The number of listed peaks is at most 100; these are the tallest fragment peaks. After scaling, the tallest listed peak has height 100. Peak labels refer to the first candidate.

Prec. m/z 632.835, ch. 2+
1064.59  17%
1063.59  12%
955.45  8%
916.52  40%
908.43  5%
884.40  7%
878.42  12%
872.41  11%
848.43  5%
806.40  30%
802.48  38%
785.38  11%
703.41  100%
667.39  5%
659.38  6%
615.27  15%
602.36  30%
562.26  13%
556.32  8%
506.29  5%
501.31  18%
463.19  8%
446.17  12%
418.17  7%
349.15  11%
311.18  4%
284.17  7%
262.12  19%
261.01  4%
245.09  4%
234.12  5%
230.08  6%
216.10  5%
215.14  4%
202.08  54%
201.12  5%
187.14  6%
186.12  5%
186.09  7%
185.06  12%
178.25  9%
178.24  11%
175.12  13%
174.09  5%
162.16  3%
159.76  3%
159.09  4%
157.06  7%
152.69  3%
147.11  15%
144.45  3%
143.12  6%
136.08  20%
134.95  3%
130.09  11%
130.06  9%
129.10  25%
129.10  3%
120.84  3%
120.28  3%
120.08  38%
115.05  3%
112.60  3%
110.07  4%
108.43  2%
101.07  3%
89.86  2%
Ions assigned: y1 at 175.12, y5 at 501.31, y6 at 602.36, y7 at 703.41, y8 at 802.48, y9 at 916.52, y10 at 1063.59, b2 at 202.08, b3 at 349.15, b4 at 463.19, b5 at 562.26, b2-NH3 at 185.06, b4-NH3 at 446.17, a2 at 174.09, int. GG at 115.05, int. VT at 201.12, int. TGG at 216.10, int. NF-CO at 234.12, int. NF at 262.12, Imm-F at 120.08
Top candidate: SNFNVTTGGVIR (0.99)
PTMs: none
Elemental formula: C54H89N17O18
Calculated monoisotopic mass: 1263.6571 Da
Share of listed intensity explained: 55%
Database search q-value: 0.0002
Residues whose order the peaks leave open: S1-N2, G8-I11

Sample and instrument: The biological source of the sample is Prevotella intermedia ATCC 25611 = DSM 20706. The study characterises C-terminal glycosylation and signal cleavage of type IX secretion system cargo proteins in Prevotella intermedia, which carry short or long C-terminal signal domains. Membrane and outer membrane vesicle fractions were partially deglycosylated, separated by SDS-PAGE into gel segments and analysed by LC-MS/MS; culture fluid proteins below 10 kDa were analysed to locate cleavage sites. Anaerobic culture 24 h; membrane, vesicle and culture fluid fractions; partial TFMS deglycosylation; SDS-PAGE into 12 gel segments, in-gel trypsin digestion; nanoLC-MS/MS on Orbitrap Fusion Lumos with FAIMS (-25/-45 V), HCD and targeted CID. Conditions of this sample: strain: ATCC 25611; medium: brain-heart infusion and tryptic soy broth with hemin, vitamin K and cysteine; time: 24 h growth. Peptides were produced with trypsin as the protease. MS/MS on Orbitrap Fusion Lumos, fragmentation by HCD.